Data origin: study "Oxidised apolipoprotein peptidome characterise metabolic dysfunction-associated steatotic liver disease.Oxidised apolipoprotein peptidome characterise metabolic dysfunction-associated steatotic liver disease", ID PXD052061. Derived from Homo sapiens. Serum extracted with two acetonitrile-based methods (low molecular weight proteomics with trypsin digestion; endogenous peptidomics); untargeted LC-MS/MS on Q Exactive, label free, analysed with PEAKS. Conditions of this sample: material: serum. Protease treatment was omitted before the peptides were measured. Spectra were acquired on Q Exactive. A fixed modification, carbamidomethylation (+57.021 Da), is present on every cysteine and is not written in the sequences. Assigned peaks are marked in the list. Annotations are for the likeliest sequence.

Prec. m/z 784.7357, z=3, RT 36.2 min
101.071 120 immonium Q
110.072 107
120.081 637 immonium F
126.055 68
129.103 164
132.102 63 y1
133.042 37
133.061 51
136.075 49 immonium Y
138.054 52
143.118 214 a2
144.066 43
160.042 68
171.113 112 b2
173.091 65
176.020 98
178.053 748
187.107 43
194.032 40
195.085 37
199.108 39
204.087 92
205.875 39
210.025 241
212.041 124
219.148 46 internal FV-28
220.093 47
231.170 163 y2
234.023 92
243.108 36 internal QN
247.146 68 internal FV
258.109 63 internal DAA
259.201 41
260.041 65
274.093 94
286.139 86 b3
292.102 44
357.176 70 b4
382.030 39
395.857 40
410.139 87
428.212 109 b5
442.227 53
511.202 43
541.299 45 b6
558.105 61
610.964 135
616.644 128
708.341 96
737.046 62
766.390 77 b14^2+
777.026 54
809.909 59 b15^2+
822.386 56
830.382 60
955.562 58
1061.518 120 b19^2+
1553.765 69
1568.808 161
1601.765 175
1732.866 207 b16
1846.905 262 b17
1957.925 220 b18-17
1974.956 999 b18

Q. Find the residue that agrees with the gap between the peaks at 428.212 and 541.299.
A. gap=113.087; residue=leucine or isoleucine (L/I); residue mass=113.084

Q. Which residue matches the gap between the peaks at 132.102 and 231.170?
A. Measured gap 99.068 versus residue mass 99.068: a match to valine (V).

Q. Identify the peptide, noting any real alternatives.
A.
1) AVDAALKKYNSQNQSNNQFVL, firm

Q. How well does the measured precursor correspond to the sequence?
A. The deviation from the calculated m/z of 784.7363 is -0.7 ppm.

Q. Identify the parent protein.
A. Kininogen-1 (KNG1, P01042), residues 36 to 56.